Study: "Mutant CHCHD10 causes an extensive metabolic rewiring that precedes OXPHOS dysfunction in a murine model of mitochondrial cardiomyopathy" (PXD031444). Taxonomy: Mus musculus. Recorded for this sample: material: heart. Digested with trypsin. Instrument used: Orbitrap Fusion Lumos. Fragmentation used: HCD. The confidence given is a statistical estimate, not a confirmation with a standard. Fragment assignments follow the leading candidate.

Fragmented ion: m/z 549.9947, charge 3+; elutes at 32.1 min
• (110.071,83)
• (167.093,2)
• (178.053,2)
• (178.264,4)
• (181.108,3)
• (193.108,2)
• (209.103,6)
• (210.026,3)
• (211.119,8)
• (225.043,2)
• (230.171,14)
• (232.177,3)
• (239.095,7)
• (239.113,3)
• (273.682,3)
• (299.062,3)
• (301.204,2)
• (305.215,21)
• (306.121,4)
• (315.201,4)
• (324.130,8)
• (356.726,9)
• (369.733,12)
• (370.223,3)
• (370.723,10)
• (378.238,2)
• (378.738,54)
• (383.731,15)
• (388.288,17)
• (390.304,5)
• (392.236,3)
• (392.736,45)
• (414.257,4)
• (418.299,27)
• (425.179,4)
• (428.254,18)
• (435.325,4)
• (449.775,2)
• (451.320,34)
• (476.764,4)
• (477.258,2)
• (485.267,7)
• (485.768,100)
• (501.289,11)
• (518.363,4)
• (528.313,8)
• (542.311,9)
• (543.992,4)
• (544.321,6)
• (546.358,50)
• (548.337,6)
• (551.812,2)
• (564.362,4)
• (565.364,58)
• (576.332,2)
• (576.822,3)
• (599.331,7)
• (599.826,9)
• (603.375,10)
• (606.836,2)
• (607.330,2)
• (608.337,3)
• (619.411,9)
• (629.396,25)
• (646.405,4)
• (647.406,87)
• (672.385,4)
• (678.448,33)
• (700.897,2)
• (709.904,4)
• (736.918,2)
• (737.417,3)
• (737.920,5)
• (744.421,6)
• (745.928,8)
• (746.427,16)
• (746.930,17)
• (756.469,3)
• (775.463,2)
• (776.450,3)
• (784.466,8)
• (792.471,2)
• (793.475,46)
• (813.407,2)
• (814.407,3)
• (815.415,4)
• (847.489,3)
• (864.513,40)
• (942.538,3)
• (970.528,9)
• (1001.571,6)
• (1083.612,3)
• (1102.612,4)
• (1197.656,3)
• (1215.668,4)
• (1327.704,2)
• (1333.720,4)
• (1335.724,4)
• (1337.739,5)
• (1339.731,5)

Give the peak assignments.
451.320 -> y1 +K(tmtpro), 565.364 -> y2 +N, 678.448 -> y3 +L, 793.475 -> y4 +D, 864.513 -> y5 +A, 1001.571 -> y6 +H, 501.289 -> y6(2+), 1102.612 -> y7 +T, 551.812 -> y7(2+), 418.299 -> b1 +(tmtpro)-L, 546.358 -> b2 +Q, 647.406 -> b3 +T, 784.466 -> b4 +H, 392.736 -> b4(2+), 428.254 -> b5(2+) +A, 970.528 -> b6 +D, 485.768 -> b6(2+), 1083.612 -> b7 +L, 542.311 -> b7(2+), 1197.656 -> b8 +N, 599.331 -> b8(2+), 548.337 -> y2-17, 775.463 -> y4-18, 776.450 -> y4-17, 847.489 -> y5-17, 606.836 -> y8-18(2+), 607.330 -> y8-17(2+), 629.396 -> b3-18, 383.731 -> b4-18(2+), 476.764 -> b6-18(2+), 477.258 -> b6-17(2+), 390.304 -> a1, 518.363 -> a2, 619.411 -> a3, 756.469 -> a4, 942.538 -> a6, 543.992 -> prec-18(3+), 544.321 -> prec-17(3+), 181.108 -> int. HA-28, 209.103 -> int. HA, 211.119 -> int. TH-28, 239.113 -> int. TH, 324.130 -> int. HAD, 425.179 -> int. THAD, 110.071 -> Imm-H, 305.215 -> tag ion

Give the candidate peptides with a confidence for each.
(tmtpro)-LQTHADLNK(tmtpro), 99%

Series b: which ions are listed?
b1, b2, b3, b4, b5, b6, b7 and b8.

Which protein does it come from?
Spectrin beta chain, erythrocytic (Sptb, P15508), residues 1377 to 1385.

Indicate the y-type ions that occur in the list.
y1, y2, y3, y4, y5, y6 and y7.

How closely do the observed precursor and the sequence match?
Taking 549.9940 as the calculated m/z, the error equals +1.3 ppm.